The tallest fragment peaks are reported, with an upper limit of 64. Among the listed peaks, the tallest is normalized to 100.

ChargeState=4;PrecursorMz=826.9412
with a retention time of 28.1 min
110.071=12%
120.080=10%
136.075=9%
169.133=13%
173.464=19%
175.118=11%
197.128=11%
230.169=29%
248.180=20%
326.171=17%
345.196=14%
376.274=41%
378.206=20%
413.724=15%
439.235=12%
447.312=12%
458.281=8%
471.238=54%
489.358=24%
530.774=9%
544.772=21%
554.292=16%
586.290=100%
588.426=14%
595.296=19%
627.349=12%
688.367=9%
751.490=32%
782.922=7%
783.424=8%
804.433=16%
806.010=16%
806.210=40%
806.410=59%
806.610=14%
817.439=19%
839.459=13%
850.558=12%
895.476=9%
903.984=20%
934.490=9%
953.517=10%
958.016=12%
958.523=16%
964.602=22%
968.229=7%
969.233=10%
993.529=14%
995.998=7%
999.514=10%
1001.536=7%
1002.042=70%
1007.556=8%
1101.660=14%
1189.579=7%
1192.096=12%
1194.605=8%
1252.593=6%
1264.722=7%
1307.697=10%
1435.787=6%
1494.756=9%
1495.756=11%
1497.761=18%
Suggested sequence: (+229.16)-M(+15.99)LHQADFTIPVEIEGNYHNVYVIK(+229.16)
Confidence: very high, 99%
Precursor error: -0.3 ppm; Matched intensity: 60%; Cleavages seen: 20 of 23; Neutral mass: 3303.736 Da; Order not shown by the fragments: M1-H3, G15-N16
Assigned peaks:
ion	m/z
immonium H	110.071
immonium F	120.080
immonium Y	136.075
internal PV-CO	169.133
internal PV	197.128
tag ion	230.169
internal PVE	326.171
y1	376.274
b4 2+	378.206
b5 2+	413.724
b6 2+	471.238
y2	489.358
b7 2+	544.772
b8-H2O 2+	586.290
y3	588.426
b8 2+	595.296
b3	627.349
y4	751.490
y11 2+	782.922
y11 2+ isotope	783.424
y12 2+	839.459
y5	850.558
y13-NH3 2+	895.476
y13 2+	903.984
y14 2+	953.517
y6	964.602
y15-NH3 2+	993.529
y15 2+	1002.042
y7	1101.660
b8	1189.579
y8	1264.722
y10	1435.787

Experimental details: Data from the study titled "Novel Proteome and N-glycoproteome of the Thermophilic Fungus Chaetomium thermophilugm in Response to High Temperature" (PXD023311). The sample is from Thermochaetoides thermophila. The sample: strain: CGMCC 3.17990; material: mycelium; medium: CCM medium; time: 3 days growth; temperature: 30, 50 and 55 °C mixed in one TMT set; fraction: 7. For digestion, trypsin was used. The spectra come from Q Exactive Plus, and fragmentation was by HCD.